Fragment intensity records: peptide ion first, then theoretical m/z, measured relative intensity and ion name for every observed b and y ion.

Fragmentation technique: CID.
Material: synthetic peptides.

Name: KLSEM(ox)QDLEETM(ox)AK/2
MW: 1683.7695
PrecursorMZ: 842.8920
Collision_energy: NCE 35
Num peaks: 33
242.186 2 b2
329.218 3 b3
365.185 4 y3
419.205 1 y7^2+
458.261 7 b4
466.233 13 y4
481.237 2 b8^2+
540.747 2 y9^2+
595.276 17 y5
605.296 4 b5
610.279 1 b10^2+
614.265 8 y10^2+
678.786 4 y11^2+
722.303 3 y12^2+
724.318 13 y6
733.355 7 b6
734.321 41 b12^2+
769.839 11 b13^2+
778.845 100 y13^2+
837.402 4 y7
848.382 11 b7
952.429 12 y8
961.466 10 b8
1080.488 10 y9
1090.509 16 b9
1219.551 15 b10
1227.523 14 y10
1320.599 6 b11
1356.566 4 y11
1443.598 14 y12
1467.634 4 b12
1538.671 4 b13
1556.682 6 y13

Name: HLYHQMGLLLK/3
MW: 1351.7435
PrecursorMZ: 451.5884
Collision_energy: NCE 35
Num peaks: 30
126.079 1 b2^2+
147.113 16 y1
187.144 14 y3^2+
251.150 3 b2
260.197 21 y2
272.197 1 y5^2+
276.140 4 b4^2+
340.169 11 b5^2+
373.281 8 y3
401.746 11 y7^2+
405.689 9 b6^2+
414.214 10 b3
434.200 26 b7^2+
470.276 4 y8^2+
486.365 2 y4
490.742 12 b8^2+
543.386 14 y5
547.284 100 b9^2+
551.273 13 b4
551.807 13 y9^2+
603.826 6 b10^2+
608.350 8 y10^2+
674.427 7 y6
679.331 1 b5
802.486 2 y7
810.372 1 b6
867.393 1 b7
980.477 1 b8
1093.561 1 b9
1206.645 1 b10

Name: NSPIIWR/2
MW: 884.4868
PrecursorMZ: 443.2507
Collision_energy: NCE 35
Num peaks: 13
175.119 2 y1
202.082 30 b2
299.135 2 b3
342.713 79 y5^2+
361.198 6 y2
386.229 8 y6^2+
412.219 3 b4
474.282 6 y3
525.303 3 b5
587.366 3 y4
684.419 100 y5
711.382 1 b6
771.451 1 y6

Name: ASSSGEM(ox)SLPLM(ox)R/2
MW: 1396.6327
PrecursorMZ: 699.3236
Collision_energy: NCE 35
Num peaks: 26
246.108 1 b3
322.154 1 y2
333.140 1 b4
390.162 1 b5
435.238 1 y3
440.225 1 y7^2+
504.746 1 y8^2+
519.205 1 b6
532.291 100 y4
533.257 9 y9^2+
576.773 4 y10^2+
620.289 6 y11^2+
645.375 5 y5
663.805 2 y12^2+
666.240 3 b7
732.407 8 y6
753.272 2 b8
866.356 33 b9
879.443 5 y7
963.409 1 b10
1008.485 2 y8
1065.507 3 y9
1076.493 1 b11
1152.539 1 y10
1223.528 2 b12
1239.571 1 y11

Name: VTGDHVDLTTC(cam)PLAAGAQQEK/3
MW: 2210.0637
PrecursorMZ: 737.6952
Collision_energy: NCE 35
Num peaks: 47
258.145 1 b3
276.155 2 y2
302.158 1 y5^2+
373.172 1 b4
401.706 2 y8^2+
404.214 8 y3
419.209 1 b8^2+
458.248 1 y9^2+
469.733 1 b9^2+
506.775 38 y10^2+
510.231 1 b5
520.256 2 b10^2+
532.273 14 y4
586.790 16 y11^2+
600.272 15 b11^2+
603.310 21 y5
609.299 2 b6
637.314 6 y12^2+
648.798 5 b12^2+
660.331 100 y6
687.838 9 y13^2+
705.340 35 b13^2+
724.326 5 b7
731.368 52 y7
776.377 27 b15^2+
801.893 1 y15^2+
802.405 39 y8
804.888 10 b16^2+
837.410 5 b8
840.406 16 b17^2+
851.427 1 y16^2+
904.436 19 b18^2+
915.489 5 y9
938.458 8 b9
977.470 1 y18^2+
1005.981 2 y19^2+
1012.542 44 y10
1039.505 11 b10
1056.505 1 y20^2+
1172.573 2 y11
1199.536 26 b11
1273.620 1 y12
1296.589 1 b12
1374.668 1 y13
1409.673 1 b13
1480.710 1 b14
1551.747 1 b15

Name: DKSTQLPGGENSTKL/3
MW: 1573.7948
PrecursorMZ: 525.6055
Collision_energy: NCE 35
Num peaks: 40
166.084 1 b3^2+
181.126 1 y3^2+
224.642 1 y4^2+
244.129 2 b2
260.197 3 y2
280.637 4 b5^2+
281.663 1 y5^2+
331.161 1 b3
346.185 1 y6^2+
361.245 2 y3
385.706 4 b7^2+
403.206 1 y8^2+
414.217 3 b8^2+
432.209 2 b4
448.277 4 y4
507.249 8 b10^2+
508.275 34 y10^2+
560.267 37 b5
562.320 7 y5
564.270 3 b11^2+
572.304 2 y11^2+
607.786 3 b12^2+
658.310 11 b13^2+
666.344 23 y13^2+
673.352 100 b6
691.362 3 y6
722.357 39 b14^2+
730.391 1 y14^2+
748.384 4 y7
770.404 1 b7
805.405 10 y8
827.426 1 b8
884.447 2 b9
902.458 45 y9
1013.490 1 b10
1015.542 1 y10
1127.533 1 b11
1143.600 1 y11
1214.565 1 b12
1315.612 1 b13